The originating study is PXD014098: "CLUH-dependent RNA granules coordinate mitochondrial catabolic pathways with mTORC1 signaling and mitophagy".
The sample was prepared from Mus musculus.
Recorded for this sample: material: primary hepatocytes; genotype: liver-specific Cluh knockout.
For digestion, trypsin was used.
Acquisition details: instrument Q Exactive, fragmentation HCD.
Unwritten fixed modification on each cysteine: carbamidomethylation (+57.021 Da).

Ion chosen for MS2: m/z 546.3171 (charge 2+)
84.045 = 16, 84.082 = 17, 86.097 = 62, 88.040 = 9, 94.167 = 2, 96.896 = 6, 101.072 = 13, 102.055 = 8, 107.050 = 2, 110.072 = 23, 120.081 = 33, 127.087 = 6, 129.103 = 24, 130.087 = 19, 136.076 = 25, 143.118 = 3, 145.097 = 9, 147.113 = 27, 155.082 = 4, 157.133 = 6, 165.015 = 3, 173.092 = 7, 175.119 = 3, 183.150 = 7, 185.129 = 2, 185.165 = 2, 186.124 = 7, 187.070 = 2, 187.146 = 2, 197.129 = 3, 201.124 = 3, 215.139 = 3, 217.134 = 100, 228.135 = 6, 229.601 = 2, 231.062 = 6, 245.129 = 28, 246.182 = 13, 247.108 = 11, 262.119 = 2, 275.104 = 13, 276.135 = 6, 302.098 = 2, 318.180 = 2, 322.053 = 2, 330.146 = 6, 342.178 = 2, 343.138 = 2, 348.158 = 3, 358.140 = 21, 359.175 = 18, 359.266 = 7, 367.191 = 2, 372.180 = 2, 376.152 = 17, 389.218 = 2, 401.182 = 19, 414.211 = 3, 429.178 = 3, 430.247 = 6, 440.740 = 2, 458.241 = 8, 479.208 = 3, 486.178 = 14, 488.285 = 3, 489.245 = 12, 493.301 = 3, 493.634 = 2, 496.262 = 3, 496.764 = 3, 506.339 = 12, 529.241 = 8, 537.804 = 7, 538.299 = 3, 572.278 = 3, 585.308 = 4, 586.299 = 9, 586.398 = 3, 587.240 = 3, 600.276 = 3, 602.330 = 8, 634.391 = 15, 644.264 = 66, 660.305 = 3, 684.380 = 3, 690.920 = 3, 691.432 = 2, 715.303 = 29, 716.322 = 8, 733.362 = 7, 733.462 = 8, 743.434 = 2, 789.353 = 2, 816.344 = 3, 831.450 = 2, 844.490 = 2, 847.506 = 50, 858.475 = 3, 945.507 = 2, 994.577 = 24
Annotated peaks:
  84.045 Q-NH3 immonium
  84.082 K-NH3 immonium
  86.097 L/I immonium
  101.072 Q immonium
  120.081 F immonium
  129.103 y1-H2O
  130.087 y1-NH3
  147.113 y1
  217.134 a2
  228.135 internal-VQ
  245.129 b2
  246.182 y2
  262.119 internal-FN
  276.135 internal-QF
  342.178 internal-NVQ
  359.175 b3
  359.266 y3
  389.218 internal-QFL
  430.247 a4
  458.241 b4
  488.285 internal-VQFL
  489.245 internal-FNVQ
  506.339 y4
  537.804 precursor-NH3^2+
  586.299 b5
  634.391 y5
  733.362 b6
  733.462 y6
  847.506 y7
  994.577 y8
Ranking: {"PFNVQFLVK": 0.99}
Modifications: none
Cleavages seen: 8 of 8
Species: Mus musculus
Cleavage: one end was not made by the enzyme
Order not fixed by the main ion series: none